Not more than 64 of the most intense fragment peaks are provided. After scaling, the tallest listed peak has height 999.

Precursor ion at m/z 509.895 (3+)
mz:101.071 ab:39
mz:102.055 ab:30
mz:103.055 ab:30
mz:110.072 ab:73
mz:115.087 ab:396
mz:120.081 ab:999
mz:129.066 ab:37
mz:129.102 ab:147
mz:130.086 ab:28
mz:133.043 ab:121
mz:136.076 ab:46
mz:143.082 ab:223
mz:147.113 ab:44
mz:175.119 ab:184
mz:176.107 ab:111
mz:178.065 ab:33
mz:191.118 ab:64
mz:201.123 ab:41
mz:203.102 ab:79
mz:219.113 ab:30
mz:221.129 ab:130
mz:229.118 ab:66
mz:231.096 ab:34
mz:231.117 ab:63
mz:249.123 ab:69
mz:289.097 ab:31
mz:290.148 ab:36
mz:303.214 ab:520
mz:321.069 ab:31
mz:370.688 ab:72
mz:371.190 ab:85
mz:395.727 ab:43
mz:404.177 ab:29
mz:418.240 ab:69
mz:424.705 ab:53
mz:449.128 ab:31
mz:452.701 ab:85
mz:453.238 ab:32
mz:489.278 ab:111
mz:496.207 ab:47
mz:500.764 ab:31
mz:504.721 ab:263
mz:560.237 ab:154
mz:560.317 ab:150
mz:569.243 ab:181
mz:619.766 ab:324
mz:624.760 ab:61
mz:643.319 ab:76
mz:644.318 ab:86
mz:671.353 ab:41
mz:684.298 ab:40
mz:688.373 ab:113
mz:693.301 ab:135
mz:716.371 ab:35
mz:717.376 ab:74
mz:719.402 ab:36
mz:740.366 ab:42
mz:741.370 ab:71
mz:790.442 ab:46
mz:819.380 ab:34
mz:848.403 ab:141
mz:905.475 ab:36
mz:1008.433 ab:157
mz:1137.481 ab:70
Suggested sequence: QMFLTQTDTGDDR
Match probability: 30%
Peaks accounted for: 101.071 a1; 120.081 Imm-F; 175.119 y1; 290.148 y2; 496.207 y9-NH3++; 504.721 y9++; 1008.433 y9

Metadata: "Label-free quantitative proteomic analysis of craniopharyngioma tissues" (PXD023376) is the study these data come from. Sampled organism(s): Homo sapiens. Proteolysis: trypsin. Spectra from Q Exactive Plus, fragmentation method HCD.